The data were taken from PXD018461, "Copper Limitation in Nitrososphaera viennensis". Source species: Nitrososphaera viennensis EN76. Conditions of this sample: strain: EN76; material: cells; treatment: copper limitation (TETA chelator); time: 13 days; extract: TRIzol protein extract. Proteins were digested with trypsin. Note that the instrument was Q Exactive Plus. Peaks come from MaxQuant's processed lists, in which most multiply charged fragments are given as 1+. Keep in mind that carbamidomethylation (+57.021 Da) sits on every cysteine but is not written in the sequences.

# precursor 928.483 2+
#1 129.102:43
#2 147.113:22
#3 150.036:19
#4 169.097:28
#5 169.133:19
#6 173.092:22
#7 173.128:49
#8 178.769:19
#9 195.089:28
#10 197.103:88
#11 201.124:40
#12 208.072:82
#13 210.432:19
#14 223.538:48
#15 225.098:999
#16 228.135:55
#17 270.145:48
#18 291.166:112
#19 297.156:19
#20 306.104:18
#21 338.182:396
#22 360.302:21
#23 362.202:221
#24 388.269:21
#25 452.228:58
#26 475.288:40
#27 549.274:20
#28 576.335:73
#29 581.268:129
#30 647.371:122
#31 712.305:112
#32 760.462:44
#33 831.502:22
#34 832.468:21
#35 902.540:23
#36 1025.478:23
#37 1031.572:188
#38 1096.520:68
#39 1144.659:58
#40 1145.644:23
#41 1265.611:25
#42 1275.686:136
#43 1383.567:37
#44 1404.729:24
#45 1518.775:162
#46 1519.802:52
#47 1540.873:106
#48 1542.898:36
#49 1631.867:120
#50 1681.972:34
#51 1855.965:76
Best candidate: SHLNEMLEAALATIAGSK (secure)
Mods: none; Chemical formula: C79H134N22O27S; Monoisotopic mass: 1854.9509 Da; Share of listed intensity explained: 80%; Bond coverage: 15 of 17; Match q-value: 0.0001; Source protein: Mannosyl-3-phosphoglycerate synthase (mngA, A0A060HDM7); Neutral mass: 1854.951 Da; Order not fixed by the main ion series: S1-H2, G16-S17
Explained peaks: 147.113 is y1, 291.166 is y3, 362.202 is y4, 475.288 is y5, 576.335 is y6, 647.371 is y7, 760.462 is y8, 831.502 is y9, 902.540 is y10, 1031.572 is y11, 1144.659 is y12, 1275.686 is y13, 1404.729 is y14, 1518.775 is y15, 1631.867 is y16, 225.098 is b2, 338.182 is b3, 452.228 is b4, 581.268 is b5, 712.305 is b6, 1025.478 is b9, 1096.520 is b10, 129.102 is y1-18, 197.103 is a2, 1855.965 is precursor, 173.092 is int. AT, 228.135 is int. LN